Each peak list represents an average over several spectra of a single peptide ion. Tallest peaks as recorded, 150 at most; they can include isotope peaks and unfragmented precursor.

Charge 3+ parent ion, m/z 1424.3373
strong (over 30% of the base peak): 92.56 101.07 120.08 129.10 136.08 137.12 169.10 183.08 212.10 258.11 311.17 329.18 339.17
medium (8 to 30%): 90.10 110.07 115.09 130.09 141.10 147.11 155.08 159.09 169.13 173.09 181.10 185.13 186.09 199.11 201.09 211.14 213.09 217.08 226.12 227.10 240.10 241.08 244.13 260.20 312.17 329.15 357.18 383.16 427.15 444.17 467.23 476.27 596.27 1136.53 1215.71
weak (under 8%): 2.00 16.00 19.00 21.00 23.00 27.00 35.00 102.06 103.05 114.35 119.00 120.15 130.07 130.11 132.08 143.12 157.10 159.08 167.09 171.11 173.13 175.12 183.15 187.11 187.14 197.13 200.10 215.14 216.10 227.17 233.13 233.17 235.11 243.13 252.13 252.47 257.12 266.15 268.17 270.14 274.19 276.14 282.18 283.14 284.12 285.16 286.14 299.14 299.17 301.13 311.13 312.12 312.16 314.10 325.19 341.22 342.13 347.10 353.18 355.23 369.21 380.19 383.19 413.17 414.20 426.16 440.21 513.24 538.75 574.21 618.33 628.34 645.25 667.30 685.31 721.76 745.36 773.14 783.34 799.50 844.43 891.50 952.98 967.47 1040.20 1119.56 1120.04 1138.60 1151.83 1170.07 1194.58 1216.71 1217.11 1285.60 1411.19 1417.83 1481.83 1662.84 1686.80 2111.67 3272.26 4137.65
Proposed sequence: EAGVQEADFLAN(deam)VDKLSEDAFDDQCTGAN(deam)PRYPLISELK - 0.90
Mods: deamidation on N12 and deamidation on N29; Formula: C185H284N46O68S; Theoretical neutral mass: 4269.9900 Da; Share of listed intensity explained: 43%; Backbone bonds with an ion: 12 of 38; Source protein: Bifunctional aldehyde-alcohol dehydrogenase AdhE (adhE, P0A9Q7); Order not shown by the fragments: E1-A2, Q5-A7, D8-L16, S17-D19, A20-Q24, C25-N29, P30-Y32, P33-I35, S36-E37
Peak annotations:
- 120.08: F immonium
- 129.10: y1-18
- 258.11: b3
- 136.08: Y immonium
- 329.18: a4
- 183.08: b2-18
- 101.07: Q immonium
- 339.17: b4-18
- 130.09: y1-17
- 596.27: b6-18
- 147.11: y1
- 260.20: y2
- 444.17: int(QEAD)
- 240.10: b3-18
- 201.09: b2
- 476.27: y4
- 329.15: int(QEA)
- 1215.71: y10
- 357.18: b4
- 467.23: b5-18
- 173.09: a2
- 1216.71: y10 M+1
- 285.16: int(GVQ)
- 799.50: y7
- 414.20: int(GVQE)
- 1662.84: y15
- 685.31: b7
- 102.06: a1
- 286.14: int(AN(deam)V)
- 284.12: int(AN(deam)P)
- 1285.60: y23^2
- 311.13: int(QEA-18)
- 130.11: y1-18 M+1
- 1120.04: y20^2
- 667.30: b7-18
- 347.10: int(DQC)

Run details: Sample: Escherichia coli. Fragmentation by HCD.